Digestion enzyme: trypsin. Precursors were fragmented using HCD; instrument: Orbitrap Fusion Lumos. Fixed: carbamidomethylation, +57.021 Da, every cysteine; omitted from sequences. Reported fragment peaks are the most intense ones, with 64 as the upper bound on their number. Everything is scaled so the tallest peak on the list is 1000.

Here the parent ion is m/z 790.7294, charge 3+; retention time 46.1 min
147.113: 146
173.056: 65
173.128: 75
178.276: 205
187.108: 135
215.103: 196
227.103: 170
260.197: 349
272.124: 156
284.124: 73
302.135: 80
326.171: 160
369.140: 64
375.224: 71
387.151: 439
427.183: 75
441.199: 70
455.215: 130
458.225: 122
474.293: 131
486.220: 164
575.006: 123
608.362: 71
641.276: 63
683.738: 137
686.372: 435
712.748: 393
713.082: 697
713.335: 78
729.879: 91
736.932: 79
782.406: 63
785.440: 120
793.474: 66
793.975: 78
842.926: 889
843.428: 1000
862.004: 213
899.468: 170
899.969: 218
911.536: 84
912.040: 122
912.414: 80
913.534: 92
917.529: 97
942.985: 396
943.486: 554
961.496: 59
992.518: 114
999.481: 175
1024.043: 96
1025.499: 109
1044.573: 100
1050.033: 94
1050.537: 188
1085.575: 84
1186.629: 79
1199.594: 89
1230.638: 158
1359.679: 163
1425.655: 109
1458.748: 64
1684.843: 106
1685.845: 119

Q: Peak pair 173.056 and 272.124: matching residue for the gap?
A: The distance between the peaks is 99.068, which fits the residue mass of valine (V), 99.068.

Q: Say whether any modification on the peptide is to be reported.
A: The answer is no.

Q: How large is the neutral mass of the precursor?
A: 2369.166 Da = 3 × (m/z − 1.00728).

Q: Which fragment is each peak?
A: 843.428 (y_15++ isotope), 842.926 (y_15++), 943.486 (y_17++ isotope), 387.151 (b_4+), 686.372 (y_6+), 942.985 (y_17++), 260.197 (y_2+), 899.969 (y_16++ isotope), 215.103 (int(DV)), 1050.537 (y_19++ isotope), 227.103 (int(PE)), 899.468 (y_16++), 486.220 (b_5+), 1359.679 (y_12+), 326.171 (int(PEV)), 1230.638 (y_11+), 272.124 (b_3+), 147.113 (y_1+), 187.108 (int(VS)), 474.293 (y_4+), 455.215 (int(PEVE)), 458.225 (a_5+), 785.440 (y_7+), 992.518 (y_18++), 1044.573 (y_9+), 1050.033 (y_19++), 913.534 (y_8+), 729.879 (y_13++), 302.135 (int(DVS)), 427.183 (int(PDVD)), 284.124 (int(DVS-H2O)), 375.224 (y_3+), 173.056 (b_2+), 1458.748 (y_13+), 369.140 (b_4-H2O+), 641.276 (int(PEVEGE))

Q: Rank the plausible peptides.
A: GDVDVSLPEVEGEMKVPDVDIK
How sure: 99%
Alternative assignments: none found

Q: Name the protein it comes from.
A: Neuroblast differentiation-associated protein AHNAK (AHNAK, Q09666, Homo sapiens), residues 1339 to 1360.

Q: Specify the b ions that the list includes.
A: b2, b3, b4 and b5.